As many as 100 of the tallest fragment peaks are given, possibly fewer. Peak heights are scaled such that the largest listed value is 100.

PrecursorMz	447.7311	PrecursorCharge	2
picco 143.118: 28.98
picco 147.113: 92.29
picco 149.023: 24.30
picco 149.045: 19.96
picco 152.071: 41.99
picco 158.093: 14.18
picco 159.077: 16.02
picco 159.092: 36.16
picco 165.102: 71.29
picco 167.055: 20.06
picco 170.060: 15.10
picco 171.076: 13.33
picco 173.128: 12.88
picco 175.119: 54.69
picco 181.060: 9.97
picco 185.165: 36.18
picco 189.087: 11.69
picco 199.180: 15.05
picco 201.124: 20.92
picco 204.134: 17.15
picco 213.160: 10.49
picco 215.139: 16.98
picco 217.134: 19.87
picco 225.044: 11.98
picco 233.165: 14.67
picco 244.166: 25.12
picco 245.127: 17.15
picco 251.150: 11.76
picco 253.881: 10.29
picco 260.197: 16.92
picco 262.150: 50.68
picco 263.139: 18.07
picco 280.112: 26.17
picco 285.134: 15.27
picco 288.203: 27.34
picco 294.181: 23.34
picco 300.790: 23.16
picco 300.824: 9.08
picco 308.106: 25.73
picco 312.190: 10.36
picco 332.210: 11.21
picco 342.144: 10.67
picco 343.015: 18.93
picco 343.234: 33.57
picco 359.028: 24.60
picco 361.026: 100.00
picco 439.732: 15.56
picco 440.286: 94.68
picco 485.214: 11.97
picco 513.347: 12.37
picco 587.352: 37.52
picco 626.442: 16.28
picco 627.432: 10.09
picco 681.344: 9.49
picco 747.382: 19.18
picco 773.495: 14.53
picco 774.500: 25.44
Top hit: FC[+57.0215]FPPVK [very high]
PTMs: carbamidomethylation on C2 | Calculated mass: 893.4469 Da | Precursor mass error: +0.8 ppm | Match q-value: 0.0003 | Source protein: Bifunctional UDP-N-acetylglucosamine 2-epimerase/N-acetylmannosamine kinase (Gne, O35826) | Position in protein: 387-393 | Observed mass: 893.448 Da
Annotation:
m/z 147.113: y1+
m/z 280.112: a2+
m/z 294.181: y5++
m/z 308.106: b2+
m/z 343.234: y3+
m/z 440.286: y4+
m/z 587.352: y5+
m/z 747.382: y6+

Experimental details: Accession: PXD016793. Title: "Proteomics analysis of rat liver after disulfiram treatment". The sample under study is from Rattus norvegicus. Proteins were cut into peptides with trypsin. Measured on Q Exactive (HCD).